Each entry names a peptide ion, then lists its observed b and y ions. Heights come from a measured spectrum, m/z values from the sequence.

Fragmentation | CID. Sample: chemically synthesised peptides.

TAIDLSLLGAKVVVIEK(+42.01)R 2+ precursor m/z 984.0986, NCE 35
{345.224, 14} = y2;{401.203, 4} = b4;{474.267, 8} = y3;{514.287, 2} = b5;{542.324, 2} = b11++;{570.859, 1} = y10++;{587.351, 12} = y4;{601.319, 5} = b6;{627.401, 2} = y11++;{683.943, 3} = y12++
{686.420, 22} = y5;{714.403, 9} = b7;{727.459, 9} = y13++;{784.001, 38} = y14++;{785.488, 30} = y6;{811.990, 1} = b16++;{827.487, 6} = b8;{841.514, 14} = y15++;{884.556, 42} = y7;{898.056, 8} = y16++
{933.575, 3} = y17++;{955.546, 8} = b10;{1012.651, 33} = y8;{1083.688, 25} = y9;{1140.710, 100} = y10;{1182.709, 12} = b12;{1253.794, 44} = y11;{1281.778, 8} = b13;{1366.878, 13} = y12;{1380.846, 5} = b14
{1453.910, 13} = y13;{1493.930, 4} = b15;{1566.994, 2} = y14;{1622.973, 5} = b16;{1682.021, 1} = y15;{1793.078, 2} = b17

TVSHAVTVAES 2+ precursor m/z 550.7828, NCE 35
{201.123, 16} = b2;{235.092, 8} = y2;{288.155, 15} = b3;{306.130, 21} = y3;{398.222, 4} = b8++;{405.198, 8} = y4;{407.209, 5} = y8++;{425.214, 5} = b4;{433.740, 9} = b9++;{450.725, 4} = y9++
{496.251, 3} = b5;{498.261, 100} = b10++;{500.259, 4} = y10++;{506.246, 23} = y5;{595.320, 23} = b6;{605.314, 2} = y6;{676.351, 2} = y7;{696.367, 12} = b7;{795.436, 67} = b8;{866.473, 46} = b9
{900.442, 8} = y9;{995.516, 5} = b10

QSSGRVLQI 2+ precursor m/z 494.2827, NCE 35
{260.160, 31} = y2;{373.245, 15} = y3;{428.735, 100} = b8++;{472.313, 23} = y4;{685.436, 8} = y6;{728.405, 31} = b7;{772.468, 15} = y7

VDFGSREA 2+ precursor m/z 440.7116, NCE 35
{215.103, 40} = b2;{219.098, 1} = y2;{333.664, 47} = y6++;{362.171, 13} = b3;{375.199, 6} = y3;{391.177, 4} = y7++;{396.188, 11} = b7++;{419.193, 8} = b4;{462.231, 15} = y4;{506.225, 1} = b5
{519.252, 43} = y5;{662.326, 4} = b6;{666.321, 100} = y6;{781.348, 11} = y7;{791.368, 2} = b7